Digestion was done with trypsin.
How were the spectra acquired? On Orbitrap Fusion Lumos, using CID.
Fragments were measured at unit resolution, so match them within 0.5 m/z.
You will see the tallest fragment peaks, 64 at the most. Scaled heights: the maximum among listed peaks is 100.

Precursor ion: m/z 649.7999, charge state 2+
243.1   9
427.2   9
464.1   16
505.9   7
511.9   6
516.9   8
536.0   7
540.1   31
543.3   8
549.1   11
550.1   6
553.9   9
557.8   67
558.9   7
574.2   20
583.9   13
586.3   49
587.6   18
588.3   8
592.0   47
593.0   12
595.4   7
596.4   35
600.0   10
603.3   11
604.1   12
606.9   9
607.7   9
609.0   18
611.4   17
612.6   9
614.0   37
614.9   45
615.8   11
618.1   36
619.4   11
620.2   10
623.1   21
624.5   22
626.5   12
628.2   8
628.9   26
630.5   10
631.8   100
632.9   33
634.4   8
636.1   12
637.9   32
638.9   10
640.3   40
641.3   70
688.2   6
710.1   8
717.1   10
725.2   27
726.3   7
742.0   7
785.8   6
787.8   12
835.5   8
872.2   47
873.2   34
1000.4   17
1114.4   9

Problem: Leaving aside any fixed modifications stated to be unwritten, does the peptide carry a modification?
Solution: Yes, the peptide carries carbamidomethylation on C8.

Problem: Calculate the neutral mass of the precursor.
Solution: The value is 1297.585 Da, the product of (m/z − 1.00728) and 2.

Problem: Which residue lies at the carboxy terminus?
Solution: Arginine, symbol R.

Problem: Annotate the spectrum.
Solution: b4 427.2, y3 464.1, y8^2+ 557.8, b5 574.2, b6 688.2, y5 725.2, y5 isotope 726.3, b7 835.5, y6 872.2, y6 isotope 873.2, y7 1000.4, y8 1114.4

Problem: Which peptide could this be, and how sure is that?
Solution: LANQFNFC[+57.0215]ER, firm

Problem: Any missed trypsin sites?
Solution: Missed sites: 0.

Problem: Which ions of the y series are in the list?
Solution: y3, y5, y6, y7 and y8.